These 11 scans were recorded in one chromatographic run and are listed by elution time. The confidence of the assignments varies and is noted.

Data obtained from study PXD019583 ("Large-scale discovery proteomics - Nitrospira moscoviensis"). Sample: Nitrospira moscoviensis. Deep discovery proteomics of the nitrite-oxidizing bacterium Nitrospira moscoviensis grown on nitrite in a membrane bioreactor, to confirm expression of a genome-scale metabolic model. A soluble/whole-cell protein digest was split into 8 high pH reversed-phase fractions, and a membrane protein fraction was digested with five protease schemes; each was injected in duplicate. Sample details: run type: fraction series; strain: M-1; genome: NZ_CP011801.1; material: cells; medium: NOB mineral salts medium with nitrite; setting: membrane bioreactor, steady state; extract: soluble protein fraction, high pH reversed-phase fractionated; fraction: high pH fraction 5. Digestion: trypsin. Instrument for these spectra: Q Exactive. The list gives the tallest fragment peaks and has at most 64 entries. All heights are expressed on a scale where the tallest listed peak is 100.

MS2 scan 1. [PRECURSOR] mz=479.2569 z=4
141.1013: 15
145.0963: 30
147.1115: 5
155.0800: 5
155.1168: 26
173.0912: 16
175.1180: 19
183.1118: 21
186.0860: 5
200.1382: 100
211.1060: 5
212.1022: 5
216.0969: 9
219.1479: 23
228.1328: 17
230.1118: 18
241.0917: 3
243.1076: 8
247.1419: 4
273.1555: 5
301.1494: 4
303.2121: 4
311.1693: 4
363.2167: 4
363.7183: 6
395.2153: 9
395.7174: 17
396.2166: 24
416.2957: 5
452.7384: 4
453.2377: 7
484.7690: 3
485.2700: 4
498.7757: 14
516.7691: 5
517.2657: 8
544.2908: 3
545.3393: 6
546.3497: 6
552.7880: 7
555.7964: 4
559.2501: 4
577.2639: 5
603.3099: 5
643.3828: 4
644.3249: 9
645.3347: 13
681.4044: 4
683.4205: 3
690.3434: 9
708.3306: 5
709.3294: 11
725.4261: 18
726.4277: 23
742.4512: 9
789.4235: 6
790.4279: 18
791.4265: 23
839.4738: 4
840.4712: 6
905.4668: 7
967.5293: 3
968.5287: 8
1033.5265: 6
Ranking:
1) KM[+15.9949]EATLLNPSEHGLTKK as its M+1 isotope (prob. 75%)
Labelled peaks: y1 = 147.1115, y9^2 = 498.7757, y10^2 = 555.7964, b5-H2O = 559.2501, b5 = 577.2639, y6 = 683.4205, b6 = 690.3434

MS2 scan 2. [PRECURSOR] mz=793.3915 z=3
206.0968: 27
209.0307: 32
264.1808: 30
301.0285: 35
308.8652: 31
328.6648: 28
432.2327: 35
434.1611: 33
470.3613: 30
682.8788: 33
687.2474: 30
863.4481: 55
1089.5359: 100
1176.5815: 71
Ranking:
1) TLHGTGGPGYFLSPEPNDRPHK as its M+1 isotope (prob. 60%)
Labelled peaks: y7^2 = 432.2327, y7 = 863.4481, y9 = 1089.5359, y10 = 1176.5815

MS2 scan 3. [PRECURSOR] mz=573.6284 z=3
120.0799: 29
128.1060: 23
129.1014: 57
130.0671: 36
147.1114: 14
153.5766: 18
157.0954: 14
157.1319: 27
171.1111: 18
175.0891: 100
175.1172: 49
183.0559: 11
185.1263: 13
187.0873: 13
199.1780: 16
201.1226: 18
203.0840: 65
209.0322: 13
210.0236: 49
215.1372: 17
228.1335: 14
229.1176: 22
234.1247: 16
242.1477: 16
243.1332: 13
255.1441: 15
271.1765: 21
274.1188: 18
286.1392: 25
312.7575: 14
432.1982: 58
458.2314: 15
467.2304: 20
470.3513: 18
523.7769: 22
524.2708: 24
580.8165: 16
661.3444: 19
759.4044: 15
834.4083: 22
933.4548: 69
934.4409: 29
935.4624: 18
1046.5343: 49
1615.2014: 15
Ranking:
1) MAAGVEILGSQTKPC[+57.0215]R as its M+1 isotope (prob. 90%)
Labelled peaks: int. GV-CO = 129.1014, int. GV = 157.0954, int. LG = 171.1111, a2 = 175.0891, y1 = 175.1172, int. VE-CO = 201.1226, b2 = 203.0840, int. EI-CO = 215.1372, int. AGV = 228.1335, int. VE = 229.1176, int. EI = 243.1332, b3 = 274.1188, int. GVE = 286.1392, y3 = 432.1982, y8-H2O^2 = 458.2314, y8^2 = 467.2304, y9^2 = 523.7769, y5 = 661.3444, y8 = 933.4548, y9 = 1046.5343

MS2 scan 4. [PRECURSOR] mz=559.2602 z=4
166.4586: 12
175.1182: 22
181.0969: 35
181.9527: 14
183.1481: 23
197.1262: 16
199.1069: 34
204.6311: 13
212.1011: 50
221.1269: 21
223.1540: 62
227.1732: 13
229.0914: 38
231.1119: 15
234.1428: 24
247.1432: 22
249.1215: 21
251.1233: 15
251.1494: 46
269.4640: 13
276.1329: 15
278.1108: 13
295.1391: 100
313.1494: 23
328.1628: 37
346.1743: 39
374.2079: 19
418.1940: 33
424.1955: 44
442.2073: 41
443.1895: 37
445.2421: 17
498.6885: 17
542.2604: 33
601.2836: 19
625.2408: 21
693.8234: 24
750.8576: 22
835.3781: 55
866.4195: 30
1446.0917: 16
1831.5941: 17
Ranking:
1) NNVMFQIAN[+0.9840]HSDDSTVRER (prob. 45%)
2) NNVMFQ[+0.9840]IANHSDDSTVRER (prob. 20%)
3) NNVMFQIANHSDDSTVRER as its M+1 isotope (prob. 10%)
Labelled peaks for the leading candidate: y1 = 175.1182, b2 = 229.0914, b3 = 328.1628, y6^2 = 374.2079, y10^2 = 601.2836, y13^2 = 750.8576

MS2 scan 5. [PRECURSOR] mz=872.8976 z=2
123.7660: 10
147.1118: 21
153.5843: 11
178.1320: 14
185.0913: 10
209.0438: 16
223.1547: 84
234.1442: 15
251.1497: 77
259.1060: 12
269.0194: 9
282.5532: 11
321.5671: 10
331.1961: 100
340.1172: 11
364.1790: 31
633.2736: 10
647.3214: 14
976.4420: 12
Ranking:
1) HLMGGDC[+57.0215]LNVGC[+57.0215]VPSK as its M+1 isotope (prob. 90%)
Labelled peaks: y1 = 147.1118, int. PS = 185.0913, a2 = 223.1547, y2 = 234.1442, b2 = 251.1497, y3 = 331.1961, b3-H2O = 364.1790, y6 = 647.3214

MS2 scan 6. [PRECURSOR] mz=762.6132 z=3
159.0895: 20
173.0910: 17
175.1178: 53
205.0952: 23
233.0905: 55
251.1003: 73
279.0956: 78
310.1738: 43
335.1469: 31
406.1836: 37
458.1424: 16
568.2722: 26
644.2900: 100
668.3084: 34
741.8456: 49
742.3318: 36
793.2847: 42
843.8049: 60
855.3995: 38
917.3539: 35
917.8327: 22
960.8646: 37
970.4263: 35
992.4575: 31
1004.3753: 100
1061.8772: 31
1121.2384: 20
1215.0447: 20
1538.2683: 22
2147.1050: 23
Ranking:
1) YDSSFTWC[+57.0215]C[+57.0215]SPNDTHAC[+57.0215]R and a sodium ion in place of a proton (+21.982 Da), position not fixed by the fragments (prob. 90%)
Labelled peaks: Imm-W = 159.0895, y1 = 175.1178, a2 = 251.1003, b2 = 279.0956, y2 = 335.1469, y3 = 406.1836, y5 = 644.2900, y12^2 = 793.2847, y13^2 = 843.8049, y15^2 = 960.8646, y16^2 = 1004.3753, y17^2 = 1061.8772

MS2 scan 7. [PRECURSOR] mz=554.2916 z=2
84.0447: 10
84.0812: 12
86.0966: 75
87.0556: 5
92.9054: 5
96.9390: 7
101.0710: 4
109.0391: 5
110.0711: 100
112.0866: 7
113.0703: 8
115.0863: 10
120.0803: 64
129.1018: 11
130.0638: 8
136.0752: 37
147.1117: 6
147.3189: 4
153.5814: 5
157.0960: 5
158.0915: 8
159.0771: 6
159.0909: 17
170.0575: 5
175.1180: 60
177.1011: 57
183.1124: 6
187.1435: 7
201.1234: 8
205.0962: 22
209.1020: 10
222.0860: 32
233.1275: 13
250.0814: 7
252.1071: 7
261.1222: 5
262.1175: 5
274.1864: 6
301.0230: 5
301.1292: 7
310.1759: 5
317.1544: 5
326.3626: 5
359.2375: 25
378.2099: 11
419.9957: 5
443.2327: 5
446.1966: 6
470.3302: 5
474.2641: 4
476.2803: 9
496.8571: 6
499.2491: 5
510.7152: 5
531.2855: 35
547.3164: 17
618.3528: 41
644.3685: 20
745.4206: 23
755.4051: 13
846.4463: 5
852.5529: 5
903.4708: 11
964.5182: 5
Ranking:
1) GFGTTIGN[+0.9840]ALR (prob. 99%)
Labelled peaks: Imm-L/I = 86.0966, Imm-R-NH3 = 112.0866, Imm-F = 120.0803, y1-NH3 = 158.0915, int. GT = 159.0771, y1 = 175.1180, a2 = 177.1011, b2 = 205.0962, b3 = 262.1175, y3 = 359.2375, b5-H2O = 446.1966, y4 = 474.2641, y5 = 531.2855, y6 = 644.3685, y7 = 745.4206

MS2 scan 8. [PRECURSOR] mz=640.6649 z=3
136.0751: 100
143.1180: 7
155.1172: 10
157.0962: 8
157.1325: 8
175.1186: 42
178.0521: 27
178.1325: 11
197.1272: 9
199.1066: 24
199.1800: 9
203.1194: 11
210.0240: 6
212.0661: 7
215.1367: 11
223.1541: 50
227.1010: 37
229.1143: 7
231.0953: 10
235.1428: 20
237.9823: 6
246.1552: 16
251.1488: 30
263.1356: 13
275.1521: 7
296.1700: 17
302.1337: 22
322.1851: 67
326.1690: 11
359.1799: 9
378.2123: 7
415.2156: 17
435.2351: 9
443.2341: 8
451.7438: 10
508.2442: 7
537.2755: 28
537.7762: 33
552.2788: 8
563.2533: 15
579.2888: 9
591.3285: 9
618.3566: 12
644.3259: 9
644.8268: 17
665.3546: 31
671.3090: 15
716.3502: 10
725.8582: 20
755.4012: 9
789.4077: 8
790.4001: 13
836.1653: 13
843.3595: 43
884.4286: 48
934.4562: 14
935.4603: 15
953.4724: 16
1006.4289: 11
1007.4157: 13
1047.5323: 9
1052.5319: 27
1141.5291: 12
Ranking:
1) HITEALIAADPAHAADFR as its M+1 isotope (prob. 90%)
Labelled peaks: y1 = 175.1186, a2 = 223.1541, b2 = 251.1488, int. TEA = 302.1337, y2 = 322.1851, int. ITEA = 415.2156, y4 = 508.2442, b5 = 552.2788, int. PAHAAD = 563.2533, y5 = 579.2888, b6 = 665.3546, y6 = 716.3502, b16-H2O^2 = 790.4001, y8 = 884.4286, y11 = 1141.5291

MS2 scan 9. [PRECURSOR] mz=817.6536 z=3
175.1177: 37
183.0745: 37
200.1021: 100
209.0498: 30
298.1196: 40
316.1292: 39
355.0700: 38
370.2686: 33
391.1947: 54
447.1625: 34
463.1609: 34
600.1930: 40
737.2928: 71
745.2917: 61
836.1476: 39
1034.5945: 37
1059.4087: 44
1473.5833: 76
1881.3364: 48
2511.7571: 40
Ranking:
1) AQM[+15.9949]EWEWPMADC[+57.0215]QENHSER as its M+1 isotope (prob. 50%)
2) AQMEW[+15.9949]EWPMADC[+57.0215]QENHSER as its M+1 isotope (prob. 15%)
3) AQMEWEW[+15.9949]PMADC[+57.0215]QENHSER as its M+1 isotope (prob. 15%)
4) AQMEWEWPM[+15.9949]ADC[+57.0215]QENHSER as its M+1 isotope (prob. 5%)
Labelled peaks for the leading candidate: y1 = 175.1177, b2-NH3 = 183.0745, b2 = 200.1021, int. EW-H2O = 298.1196, int. EW = 316.1292, y3 = 391.1947, int. M[+15.9949]EW = 463.1609, y12^2 = 737.2928, y8 = 1059.4087, y12 = 1473.5833

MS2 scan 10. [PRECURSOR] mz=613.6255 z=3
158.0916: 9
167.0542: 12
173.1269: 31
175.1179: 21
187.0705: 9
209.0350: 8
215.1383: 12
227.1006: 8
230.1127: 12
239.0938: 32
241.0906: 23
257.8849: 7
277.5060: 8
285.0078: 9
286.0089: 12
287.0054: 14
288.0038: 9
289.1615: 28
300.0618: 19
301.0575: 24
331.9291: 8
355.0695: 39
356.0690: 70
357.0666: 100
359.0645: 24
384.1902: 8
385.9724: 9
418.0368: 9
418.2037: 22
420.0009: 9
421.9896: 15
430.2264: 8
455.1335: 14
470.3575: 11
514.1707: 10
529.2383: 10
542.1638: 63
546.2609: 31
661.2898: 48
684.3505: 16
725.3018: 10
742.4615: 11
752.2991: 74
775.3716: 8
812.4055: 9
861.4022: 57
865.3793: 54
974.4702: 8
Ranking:
1) C[+39.9949]SSHSPLLISIDQEGGR (prob. 70%)
Labelled peaks: y1-NH3 = 158.0916, y1 = 175.1179, int. EG = 187.0705, y3 = 289.1615, b3-H2O = 300.0618, y4 = 418.2037, b4 = 455.1335, a5 = 514.1707, y5-NH3 = 529.2383, b5 = 542.1638, y5 = 546.2609, y6 = 661.2898, y13-NH3^2 = 684.3505, b7 = 752.2991, y8 = 861.4022, b8 = 865.3793

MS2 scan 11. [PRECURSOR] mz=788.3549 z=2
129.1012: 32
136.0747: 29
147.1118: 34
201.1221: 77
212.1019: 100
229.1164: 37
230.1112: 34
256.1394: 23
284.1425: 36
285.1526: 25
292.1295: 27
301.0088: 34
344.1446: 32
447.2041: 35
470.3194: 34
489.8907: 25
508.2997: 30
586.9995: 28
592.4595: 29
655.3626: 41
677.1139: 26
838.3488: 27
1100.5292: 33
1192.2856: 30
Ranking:
1) DIDMGLC[+57.0215]DFPHVR as its M+1 isotope (prob. 90%)
Labelled peaks: a2 = 201.1221, b2 = 229.1164, b3 = 344.1446, y4 = 508.2997, y5 = 655.3626, y9 = 1100.5292